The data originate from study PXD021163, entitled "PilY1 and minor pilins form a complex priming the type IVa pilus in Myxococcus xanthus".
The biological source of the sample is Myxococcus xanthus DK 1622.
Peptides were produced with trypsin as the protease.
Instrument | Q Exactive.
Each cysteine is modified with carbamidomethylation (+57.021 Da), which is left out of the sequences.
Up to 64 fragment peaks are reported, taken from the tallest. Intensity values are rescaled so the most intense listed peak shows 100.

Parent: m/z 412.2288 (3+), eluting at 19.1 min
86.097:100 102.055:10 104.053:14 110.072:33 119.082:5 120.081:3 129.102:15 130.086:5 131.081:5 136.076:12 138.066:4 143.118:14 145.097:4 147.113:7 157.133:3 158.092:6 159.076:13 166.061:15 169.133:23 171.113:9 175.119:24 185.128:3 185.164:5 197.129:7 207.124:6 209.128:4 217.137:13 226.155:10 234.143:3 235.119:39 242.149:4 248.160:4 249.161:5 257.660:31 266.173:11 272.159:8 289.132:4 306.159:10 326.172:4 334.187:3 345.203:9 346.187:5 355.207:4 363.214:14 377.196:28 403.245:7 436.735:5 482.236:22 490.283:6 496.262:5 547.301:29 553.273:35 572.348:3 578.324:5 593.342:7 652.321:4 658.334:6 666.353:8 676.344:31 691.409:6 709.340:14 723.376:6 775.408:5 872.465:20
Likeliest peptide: KPHPVEGLAMR (0.99)
PTMs: none
Precursor error: -0.5 ppm
Matched intensity: 63%
Cleavages seen: 9 of 10
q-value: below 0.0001
Residues the ladder does not order: K1-P2
Assigned peaks: {"175.119": "y1", "306.159": "y2", "377.196": "y3", "490.283": "y4", "547.301": "y5", "676.344": "y6", "775.408": "y7", "872.465": "y8", "436.735": "y8^2", "226.155": "b2", "363.214": "b3", "158.092": "y1-NH3", "289.132": "y2-NH3", "658.334": "y6-H2O", "496.262": "y9-H2O^2", "209.128": "b2-NH3", "345.203": "b3-H2O", "346.187": "b3-NH3", "143.118": "internal GL-CO", "157.133": "internal LA-CO", "169.133": "internal PV-CO", "171.113": "internal GL", "185.128": "internal LA", "197.129": "internal PV", "207.124": "internal PH-CO", "235.119": "internal PH", "242.149": "internal GLA", "326.172": "internal PVE", "334.187": "internal HPV", "86.097": "immonium L/I", "102.055": "immonium E", "104.053": "immonium M", "110.072": "immonium H"}
Probably co-isolated: TGLAGYSR (2+), giving b2 159.076, b3 272.159, y4 482.236, y5 553.273, y6 666.353, y7 723.376